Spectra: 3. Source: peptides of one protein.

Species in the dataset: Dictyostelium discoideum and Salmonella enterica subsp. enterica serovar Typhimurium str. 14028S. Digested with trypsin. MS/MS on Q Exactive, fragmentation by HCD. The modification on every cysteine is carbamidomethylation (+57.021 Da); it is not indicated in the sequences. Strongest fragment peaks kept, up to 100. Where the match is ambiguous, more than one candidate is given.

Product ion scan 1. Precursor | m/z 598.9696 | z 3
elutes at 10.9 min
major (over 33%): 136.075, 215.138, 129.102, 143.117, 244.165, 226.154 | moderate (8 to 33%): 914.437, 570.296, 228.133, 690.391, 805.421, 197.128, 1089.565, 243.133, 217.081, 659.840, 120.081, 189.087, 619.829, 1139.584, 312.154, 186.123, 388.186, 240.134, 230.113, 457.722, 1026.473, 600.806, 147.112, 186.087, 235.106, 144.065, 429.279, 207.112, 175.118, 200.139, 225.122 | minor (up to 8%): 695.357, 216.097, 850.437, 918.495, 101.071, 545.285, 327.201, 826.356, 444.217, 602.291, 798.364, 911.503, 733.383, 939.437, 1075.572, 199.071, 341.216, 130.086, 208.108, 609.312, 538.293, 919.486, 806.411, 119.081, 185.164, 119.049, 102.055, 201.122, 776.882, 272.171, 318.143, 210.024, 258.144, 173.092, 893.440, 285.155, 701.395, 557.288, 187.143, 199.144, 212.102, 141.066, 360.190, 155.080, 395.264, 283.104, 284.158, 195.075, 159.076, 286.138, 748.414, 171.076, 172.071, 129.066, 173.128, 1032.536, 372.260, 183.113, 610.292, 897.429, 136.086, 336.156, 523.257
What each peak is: [(147.112, "y1 +K"), (244.165, "y2 +P"), (372.260, "y3 +K"), (429.279, "y4 +G"), (690.391, "y7 +GGF"), (805.421, "y8 +D"), (918.495, "y9 +L"), (1032.536, "y10 +N"), (1089.565, "y11 +G"), (545.285, "y11(2+)"), (609.312, "y12(2+) +Q"), (659.840, "y13(2+) +T"), (695.357, "y14(2+) +A"), (776.882, "y15(2+) +Y"), (243.133, "b2 +EL"), (129.102, "y1-18"), (130.086, "y1-17"), (226.154, "y2-18"), (600.806, "y12-17(2+)"), (225.122, "b2-18"), (388.186, "b3-18"), (102.055, "a1"), (215.138, "a2"), (285.155, "internal-GNL"), (286.138, "internal-LDG"), (318.143, "internal-YAT-18"), (336.156, "internal-YAT"), (101.071, "immonium Q"), (120.081, "immonium F"), (136.075, "immonium Y")]
Suggested sequence: ELYATQGNLDGGFGKPK
Certainty: 99%

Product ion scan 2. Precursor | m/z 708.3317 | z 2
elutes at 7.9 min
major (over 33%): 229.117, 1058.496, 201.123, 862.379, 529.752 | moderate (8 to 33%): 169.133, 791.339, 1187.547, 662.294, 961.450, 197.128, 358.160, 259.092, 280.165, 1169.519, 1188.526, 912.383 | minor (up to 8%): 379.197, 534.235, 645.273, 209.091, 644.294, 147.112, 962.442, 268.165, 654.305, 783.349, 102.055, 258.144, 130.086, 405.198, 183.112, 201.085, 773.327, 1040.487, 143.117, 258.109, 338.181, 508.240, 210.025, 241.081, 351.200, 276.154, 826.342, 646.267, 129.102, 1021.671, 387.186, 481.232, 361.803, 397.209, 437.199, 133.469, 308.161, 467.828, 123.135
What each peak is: [(147.112, "y1 +K"), (276.154, "y2 +E"), (405.198, "y3 +E"), (534.235, "y4 +E"), (662.294, "y5 +Q"), (791.339, "y6 +E"), (862.379, "y7 +A"), (961.450, "y8 +V"), (481.232, "y8(2+)"), (1058.496, "y9 +P"), (529.752, "y9(2+)"), (1187.547, "y10 +E"), (229.117, "b2 +VE"), (358.160, "b3 +E"), (129.102, "y1-18"), (130.086, "y1-17"), (258.144, "y2-18"), (387.186, "y3-18"), (644.294, "y5-18"), (645.273, "y5-17"), (773.327, "y6-18"), (1040.487, "y9-18"), (1169.519, "y10-18"), (437.199, "b4-18"), (201.123, "a2"), (169.133, "internal-PV-28"), (197.128, "internal-PV"), (201.085, "internal-AE"), (241.081, "internal-EE-18"), (258.109, "internal-EQ"), (259.092, "internal-EE"), (268.165, "internal-PVA"), (397.209, "internal-EPVA"), (654.305, "internal-PVAEQE"), (102.055, "immonium E")]
Suggested sequence: VEEPVAEQEEEK
Certainty: 99%

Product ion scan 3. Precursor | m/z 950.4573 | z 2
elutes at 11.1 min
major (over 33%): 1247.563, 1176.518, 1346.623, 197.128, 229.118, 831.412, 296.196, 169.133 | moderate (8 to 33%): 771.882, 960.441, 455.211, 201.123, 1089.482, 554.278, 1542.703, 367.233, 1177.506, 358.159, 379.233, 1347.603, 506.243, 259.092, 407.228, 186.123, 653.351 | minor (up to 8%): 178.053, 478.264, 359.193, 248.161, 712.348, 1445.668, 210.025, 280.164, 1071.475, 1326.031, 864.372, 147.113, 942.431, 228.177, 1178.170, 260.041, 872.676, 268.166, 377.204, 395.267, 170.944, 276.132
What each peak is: [(147.113, "y1 +K"), (248.161, "y2 +T"), (377.204, "y3 +E"), (506.243, "y4 +E"), (831.412, "y7 +PVE"), (960.441, "y8 +E"), (1089.482, "y9 +E"), (1176.518, "y10 +S"), (1247.563, "y11 +A"), (1346.623, "y12 +V"), (771.882, "y14(2+) +PV"), (229.118, "b2 +VE"), (358.159, "b3 +E"), (455.211, "b4 +P"), (554.278, "b5 +V"), (653.351, "b6 +V"), (359.193, "y3-18"), (942.431, "y8-18"), (1071.475, "y9-18"), (201.123, "a2"), (169.133, "internal-PV-28"), (197.128, "internal-PV"), (259.092, "internal-EE"), (296.196, "internal-PVV"), (367.233, "internal-PVVA")]
Suggested sequence: VEEPVVASEEPVEEETK
Certainty: 99%

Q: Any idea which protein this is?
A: LIM-type zinc finger-containing protein (DDB_G0290575, Q54FV6, Dictyostelium discoideum).

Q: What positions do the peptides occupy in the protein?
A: ELYATQGNLDGGFGKPK (312-328), VEEPVAEQEEEK (418-429), VEEPVVASEEPVEEETK (451-467).

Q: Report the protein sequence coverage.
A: Together they cover 46 out of 472 residues (10%).